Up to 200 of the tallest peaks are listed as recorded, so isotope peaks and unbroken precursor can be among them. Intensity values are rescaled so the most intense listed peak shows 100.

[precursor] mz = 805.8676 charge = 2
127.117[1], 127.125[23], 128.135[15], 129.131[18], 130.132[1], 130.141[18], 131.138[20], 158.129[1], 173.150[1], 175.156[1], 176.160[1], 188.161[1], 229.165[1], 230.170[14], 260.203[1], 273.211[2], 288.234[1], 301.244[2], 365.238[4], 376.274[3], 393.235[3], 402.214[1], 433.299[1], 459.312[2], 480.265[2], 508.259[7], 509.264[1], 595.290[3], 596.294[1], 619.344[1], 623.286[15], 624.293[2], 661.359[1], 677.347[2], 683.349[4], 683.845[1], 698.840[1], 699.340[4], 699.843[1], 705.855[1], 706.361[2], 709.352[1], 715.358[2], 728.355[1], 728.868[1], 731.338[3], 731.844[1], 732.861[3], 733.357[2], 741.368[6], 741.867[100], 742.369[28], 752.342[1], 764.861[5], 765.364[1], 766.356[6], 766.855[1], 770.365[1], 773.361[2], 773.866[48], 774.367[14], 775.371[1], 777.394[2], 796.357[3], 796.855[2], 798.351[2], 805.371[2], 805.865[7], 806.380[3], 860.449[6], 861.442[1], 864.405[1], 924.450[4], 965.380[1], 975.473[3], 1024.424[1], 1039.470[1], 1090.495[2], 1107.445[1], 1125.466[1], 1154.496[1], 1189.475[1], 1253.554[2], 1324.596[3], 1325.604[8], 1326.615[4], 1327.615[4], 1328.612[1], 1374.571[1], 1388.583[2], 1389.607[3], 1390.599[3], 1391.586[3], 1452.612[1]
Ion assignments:
- y1, 376.274
- y3, 683.349
- y4, 770.365
- b1, 393.235
- b2, 508.259
- b3, 623.286
- y2-CH4SO, 459.312
- y3-CH4SO, 619.344
- y6-CH4SO, 924.450
- y7-CH4SO, 1039.470
- y8-CH4SO, 1154.496
- b7-CH4SO, 1024.424
- a1, 365.238
- a2, 480.265
- a3, 595.290
- p-CH4SO 2+, 773.866
- p 2+, 805.865
- tag ion, 230.170
- tag reporter, 127.125
- tag reporter, 128.135
- tag reporter, 129.131
- tag reporter, 130.132
- tag reporter, 130.141
- tag reporter, 131.138
- b2 M+1, 509.264
- a3 M+1, 596.294
- b3 M+1, 624.293
- p-CH4SO 2+ M+1, 774.367
Likeliest peptide: [TMT6plex]-YDDM[Oxidation]ASC[Carbamidomethyl]M[Oxidation]K[TMT6plex], probability 90%
Chemical formula: C60[13C]8H109N13[15N]2O23S3
Theoretical neutral mass: 1609.7192 Da
Matched intensity: 48%
Bond coverage: 6 of 8
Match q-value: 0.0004
Precursor neutral mass: 1609.721 Da
Residues whose order the peaks leave open: M4-A5, C7-M8

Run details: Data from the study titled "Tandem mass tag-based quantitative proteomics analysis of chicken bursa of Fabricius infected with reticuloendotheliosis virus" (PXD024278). Sample origin: Gallus gallus. Conditions of this sample: strain: specific-pathogen-free chicken; material: bursa of Fabricius; fraction: 5. The proteins had been digested by trypsin. The fragmentation method was HCD, and the measurements were made on Q Exactive Plus.